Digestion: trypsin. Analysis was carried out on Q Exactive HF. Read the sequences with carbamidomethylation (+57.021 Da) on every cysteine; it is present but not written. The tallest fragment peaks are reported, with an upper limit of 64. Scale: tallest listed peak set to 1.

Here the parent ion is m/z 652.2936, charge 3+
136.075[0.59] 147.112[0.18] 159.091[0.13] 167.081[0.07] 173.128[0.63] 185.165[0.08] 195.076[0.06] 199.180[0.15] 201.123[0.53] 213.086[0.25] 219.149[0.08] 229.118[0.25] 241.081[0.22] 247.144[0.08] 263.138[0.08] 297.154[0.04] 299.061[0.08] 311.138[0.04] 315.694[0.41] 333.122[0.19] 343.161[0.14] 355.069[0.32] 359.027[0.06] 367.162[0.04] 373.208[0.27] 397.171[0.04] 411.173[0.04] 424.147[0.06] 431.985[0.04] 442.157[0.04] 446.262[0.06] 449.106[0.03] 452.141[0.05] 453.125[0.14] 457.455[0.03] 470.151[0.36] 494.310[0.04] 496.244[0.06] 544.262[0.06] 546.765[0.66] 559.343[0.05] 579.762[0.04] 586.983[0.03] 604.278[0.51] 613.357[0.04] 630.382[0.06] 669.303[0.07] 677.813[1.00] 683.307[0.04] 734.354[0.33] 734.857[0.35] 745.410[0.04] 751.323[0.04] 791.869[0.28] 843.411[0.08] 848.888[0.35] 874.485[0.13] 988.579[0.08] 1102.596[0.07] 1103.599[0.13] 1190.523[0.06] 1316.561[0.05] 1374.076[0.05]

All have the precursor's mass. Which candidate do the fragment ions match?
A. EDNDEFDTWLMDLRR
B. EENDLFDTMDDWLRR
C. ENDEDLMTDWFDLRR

EENDLFDTMDDWLRR, listed as B.

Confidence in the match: very strong
Marked peaks: {"630.382": "y4", "315.694": "y4^2+", "745.410": "y5", "373.208": "y5^2+", "496.244": "y7^2+", "546.765": "y8^2+", "604.278": "y9^2+", "677.813": "y10^2+", "734.354": "y11^2+", "791.869": "y12^2+", "848.888": "y13^2+", "613.357": "y4-17", "843.411": "y6-17", "1190.523": "y9-17", "669.303": "y10-17^2+", "241.081": "b2-18", "470.151": "b4-18", "201.123": "int(DL-28)", "229.118": "int(DL)", "343.161": "int(NDL)", "159.091": "imm(W)", "734.857": "y11^2+ M+1"}